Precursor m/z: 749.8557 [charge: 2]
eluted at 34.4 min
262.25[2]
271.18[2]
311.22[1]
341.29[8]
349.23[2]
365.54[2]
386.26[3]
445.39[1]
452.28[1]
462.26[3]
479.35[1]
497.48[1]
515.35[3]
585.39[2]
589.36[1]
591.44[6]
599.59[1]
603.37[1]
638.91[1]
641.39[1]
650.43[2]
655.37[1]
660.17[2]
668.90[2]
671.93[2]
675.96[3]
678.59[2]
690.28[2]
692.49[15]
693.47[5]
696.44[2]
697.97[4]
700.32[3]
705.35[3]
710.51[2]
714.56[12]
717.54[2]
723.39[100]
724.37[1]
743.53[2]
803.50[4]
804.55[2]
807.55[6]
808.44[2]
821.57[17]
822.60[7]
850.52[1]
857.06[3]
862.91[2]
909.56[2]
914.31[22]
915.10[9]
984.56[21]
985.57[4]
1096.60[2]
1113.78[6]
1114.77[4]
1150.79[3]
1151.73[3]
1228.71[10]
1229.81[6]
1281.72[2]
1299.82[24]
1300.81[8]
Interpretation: AKADEYETELSSR [99%]
Molecular formula: C62H99N17O26 | Precursor mass error: +1.4 ppm | Protein's organism: Haloferax volcanii | Observed mass: 1497.697 Da
Peak assignments: y(3) = 349.23, b(4) = 386.26, y(4) = 462.26, b(5) = 515.35, y(5) = 591.44, y(6) = 692.49, y(6) isotope = 693.47, y(12)++ = 714.56, y(7)-H2O = 803.50, b(7) = 807.55, b(7) isotope = 808.44, y(7) = 821.57, y(7) isotope = 822.60, y(8) = 984.56, y(8) isotope = 985.57, y(9) = 1113.78, y(9) isotope = 1114.77, b(10) = 1150.79, b(10) isotope = 1151.73, y(10) = 1228.71, y(10) isotope = 1229.81, y(11)-H2O = 1281.72, y(11) = 1299.82, y(11) isotope = 1300.81

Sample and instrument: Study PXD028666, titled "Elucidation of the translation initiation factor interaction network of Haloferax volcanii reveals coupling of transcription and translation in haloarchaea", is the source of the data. The sample comes from Haloferax volcanii. The sample: material: cytoplasmic extract, nickel affinity eluate; extract: His6-tag co-affinity isolation, tryptic digest. The digesting enzyme was trypsin. Fragmentation by CID; spectra measured on LTQ Orbitrap Velos. The fragment scans are low resolution (about ±0.5 m/z).